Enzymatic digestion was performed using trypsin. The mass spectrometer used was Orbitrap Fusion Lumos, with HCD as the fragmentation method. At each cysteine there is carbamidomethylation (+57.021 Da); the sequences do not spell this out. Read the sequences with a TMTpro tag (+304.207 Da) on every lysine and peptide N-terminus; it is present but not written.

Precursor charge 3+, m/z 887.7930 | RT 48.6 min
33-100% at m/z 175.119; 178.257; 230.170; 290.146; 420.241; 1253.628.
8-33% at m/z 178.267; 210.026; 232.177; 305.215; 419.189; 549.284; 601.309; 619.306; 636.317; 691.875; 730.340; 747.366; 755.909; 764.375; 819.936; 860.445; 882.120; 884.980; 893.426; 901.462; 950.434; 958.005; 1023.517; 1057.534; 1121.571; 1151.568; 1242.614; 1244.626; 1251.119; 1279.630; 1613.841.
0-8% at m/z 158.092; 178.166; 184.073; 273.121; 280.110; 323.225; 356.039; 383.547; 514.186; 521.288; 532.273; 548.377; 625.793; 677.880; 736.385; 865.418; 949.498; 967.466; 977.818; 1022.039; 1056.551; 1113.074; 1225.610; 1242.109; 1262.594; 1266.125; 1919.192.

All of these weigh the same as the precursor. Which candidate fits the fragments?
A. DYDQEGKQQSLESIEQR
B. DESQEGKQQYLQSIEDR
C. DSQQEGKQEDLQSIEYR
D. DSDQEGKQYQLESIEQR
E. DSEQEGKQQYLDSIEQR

B = DESQEGKQQYLQSIEDR. Counting the matched b and y ions gives 3 for A, 25 for B, 5 for C, 3 for D and 19 for E.

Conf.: 99%
Assigned peaks:
158.092  y1-NH3
175.119  y1
273.121  y2-NH3
290.146  y2
305.215  whole tag
419.189  y3
420.241  b1
521.288  a2
532.273  y4
549.284  b2
619.306  y5
636.317  b3
691.875  b7²⁺
730.340  y6-NH3
736.385  a4
747.366  y6
755.909  b8²⁺
764.375  b4
819.936  b9²⁺
860.445  y7
865.418  a5
882.120  p-NH3³⁺
884.980  y12²⁺
893.426  b5
901.462  b10²⁺
949.498  y13²⁺
950.434  b6
958.005  b11²⁺
1022.039  b12²⁺
1023.517  y8
1056.551  b13-H2O²⁺
1121.571  y16²⁺
1151.568  y9
1262.594  y10-NH3
1279.630  y10